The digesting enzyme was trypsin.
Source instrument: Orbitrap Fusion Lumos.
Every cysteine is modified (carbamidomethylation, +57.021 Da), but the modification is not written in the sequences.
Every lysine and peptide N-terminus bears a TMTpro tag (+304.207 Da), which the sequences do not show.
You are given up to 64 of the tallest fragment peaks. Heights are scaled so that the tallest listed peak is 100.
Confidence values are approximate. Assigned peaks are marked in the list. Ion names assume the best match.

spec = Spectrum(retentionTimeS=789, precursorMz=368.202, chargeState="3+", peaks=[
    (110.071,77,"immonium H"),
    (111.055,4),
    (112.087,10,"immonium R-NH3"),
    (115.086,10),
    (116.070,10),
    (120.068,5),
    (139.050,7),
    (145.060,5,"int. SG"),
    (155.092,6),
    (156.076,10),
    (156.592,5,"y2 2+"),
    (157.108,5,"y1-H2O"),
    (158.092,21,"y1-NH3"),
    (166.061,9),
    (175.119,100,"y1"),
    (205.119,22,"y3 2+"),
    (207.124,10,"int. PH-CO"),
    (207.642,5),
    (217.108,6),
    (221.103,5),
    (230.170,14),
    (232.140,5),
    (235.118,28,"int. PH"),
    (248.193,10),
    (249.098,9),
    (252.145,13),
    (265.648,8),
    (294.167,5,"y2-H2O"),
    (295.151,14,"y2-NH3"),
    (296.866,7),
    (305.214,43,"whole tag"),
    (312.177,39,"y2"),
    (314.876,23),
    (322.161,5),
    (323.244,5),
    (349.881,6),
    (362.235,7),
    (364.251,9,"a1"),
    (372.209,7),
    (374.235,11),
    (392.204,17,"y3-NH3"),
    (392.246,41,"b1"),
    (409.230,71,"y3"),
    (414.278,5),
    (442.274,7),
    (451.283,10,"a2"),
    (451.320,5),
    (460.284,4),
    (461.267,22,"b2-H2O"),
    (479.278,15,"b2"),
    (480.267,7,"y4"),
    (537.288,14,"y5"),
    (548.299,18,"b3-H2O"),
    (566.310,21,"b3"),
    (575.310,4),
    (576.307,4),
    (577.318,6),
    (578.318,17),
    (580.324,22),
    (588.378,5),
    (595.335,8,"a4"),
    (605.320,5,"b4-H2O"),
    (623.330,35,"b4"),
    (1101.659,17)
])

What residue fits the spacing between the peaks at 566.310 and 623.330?
The spacing of 57.020 matches glycine (G), whose residue mass is 57.021.

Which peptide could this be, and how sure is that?
SSSGAPHR
Estimated probability: 99%